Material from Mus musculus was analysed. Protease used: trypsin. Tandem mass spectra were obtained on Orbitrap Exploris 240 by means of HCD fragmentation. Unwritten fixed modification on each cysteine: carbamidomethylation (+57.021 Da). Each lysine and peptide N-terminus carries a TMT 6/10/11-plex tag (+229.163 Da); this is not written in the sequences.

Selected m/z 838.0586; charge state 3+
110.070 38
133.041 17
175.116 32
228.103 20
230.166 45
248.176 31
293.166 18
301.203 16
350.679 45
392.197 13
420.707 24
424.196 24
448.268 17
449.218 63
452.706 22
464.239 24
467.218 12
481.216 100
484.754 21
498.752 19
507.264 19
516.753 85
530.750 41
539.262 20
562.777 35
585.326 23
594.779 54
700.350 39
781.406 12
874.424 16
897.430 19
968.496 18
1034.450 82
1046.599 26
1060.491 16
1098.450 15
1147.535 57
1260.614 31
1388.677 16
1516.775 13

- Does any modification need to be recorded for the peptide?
  Yes, oxidation on M5 and oxidation on M15.

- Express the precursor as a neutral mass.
  2511.154 Da, where the mass equals 3 times (m/z − 1.00728).

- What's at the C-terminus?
  That is arginine (R).

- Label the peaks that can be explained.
  y1	175.116
y4	464.239
y9	1098.450
b1	301.203
b2	448.268
b3	585.326
b3^2	293.166
b4	700.350
b4^2	350.679
b5^2	424.196
b6^2	452.706
b7^2	481.216
b8	1060.491
b8^2	530.750
b9^2	594.779
y8-64	874.424
y9-64	1034.450
y10-64	1147.535
y11-64	1260.614
y12-64	1388.677
b7-64	897.430
immonium H	110.070
immonium C(cam)	133.041
tag ion	230.166

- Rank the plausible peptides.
  AFHDM(ox)GGVQLICNNM(ox)VTSTR, 99%

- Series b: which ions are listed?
  b1, b2, b3, b4, b5, b6, b7, b8 and b9.